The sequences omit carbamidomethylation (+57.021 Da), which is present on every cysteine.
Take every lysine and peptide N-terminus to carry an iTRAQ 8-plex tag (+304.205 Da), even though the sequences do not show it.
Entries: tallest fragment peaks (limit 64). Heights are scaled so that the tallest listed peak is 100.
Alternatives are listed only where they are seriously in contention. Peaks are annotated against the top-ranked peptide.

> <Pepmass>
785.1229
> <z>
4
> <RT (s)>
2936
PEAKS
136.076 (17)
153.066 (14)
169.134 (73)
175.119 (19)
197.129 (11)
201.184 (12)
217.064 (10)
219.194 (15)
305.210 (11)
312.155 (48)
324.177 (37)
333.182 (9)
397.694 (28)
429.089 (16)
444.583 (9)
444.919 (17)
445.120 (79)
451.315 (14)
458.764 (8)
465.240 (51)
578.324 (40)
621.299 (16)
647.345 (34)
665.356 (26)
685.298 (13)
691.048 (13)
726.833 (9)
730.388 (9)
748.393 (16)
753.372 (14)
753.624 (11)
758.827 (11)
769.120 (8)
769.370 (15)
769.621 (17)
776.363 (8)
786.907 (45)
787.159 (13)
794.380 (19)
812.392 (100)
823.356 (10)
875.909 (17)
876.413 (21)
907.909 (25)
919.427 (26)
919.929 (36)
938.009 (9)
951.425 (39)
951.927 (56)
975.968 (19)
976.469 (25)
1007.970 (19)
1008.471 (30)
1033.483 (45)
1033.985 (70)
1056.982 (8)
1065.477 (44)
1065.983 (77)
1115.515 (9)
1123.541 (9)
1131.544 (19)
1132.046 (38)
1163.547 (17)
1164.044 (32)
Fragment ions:
mz,ion
175.119,y1 +R
685.298,y5
758.827,y13^2+
907.909,y16^2+ +GLQ
951.425,y17^2+ +S
1007.970,y18^2+ +I
1065.477,y19^2+ +D
1163.547,y21^2+ +PV
465.240,b1 +C
578.324,b2 +I
665.356,b3 +S
812.392,b4 +M[+15.9949]
1123.541,b7 +PVD
621.299,y5-CH4SO
726.833,y13-CH4SO^2+
875.909,y16-CH4SO^2+
919.427,y17-CH4SO^2+
975.968,y18-CH4SO^2+
1033.483,y19-CH4SO^2+
1131.544,y21-CH4SO^2+
647.345,b3-H2O
748.393,b4-CH4SO
794.380,b4-H2O
769.120,parent-CH4SO^4+
312.155,int(PVD)
136.076,immonium Y
305.210,whole tag
769.370,parent-CH4SO^4+ iso1
769.621,parent-CH4SO^4+ iso2
876.413,y16-CH4SO^2+ iso1
919.929,y17-CH4SO^2+ iso1
951.927,y17^2+ iso1
976.469,y18-CH4SO^2+ iso1
1008.471,y18^2+ iso1
1033.985,y19-CH4SO^2+ iso1
1065.983,y19^2+ iso1
1132.046,y21-CH4SO^2+ iso1
1164.044,y21^2+ iso1
Top candidate: CISM[+15.9949]PVDISGLQGGPRSDFDM[+15.9949]AYER
Match confidence: probable, 90%
Other candidates: none
Modifications: oxidation on M4 and oxidation on M21 | Elemental formula: C125[13C]7H209N36[15N]O45S3 | Precursor mass error: +1.7 ppm | Explained intensity: 69% | Cleavages seen: 11 of 24

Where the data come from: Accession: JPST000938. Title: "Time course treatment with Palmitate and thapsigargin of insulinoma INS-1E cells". Sample source (organism): Rattus rattus. Recorded for this sample: material: INS-1E insulinoma cells; strain: INS-1E. Digestion protease: trypsin. The fragmentation method was HCD, and the measurements were made on LTQ Orbitrap Velos.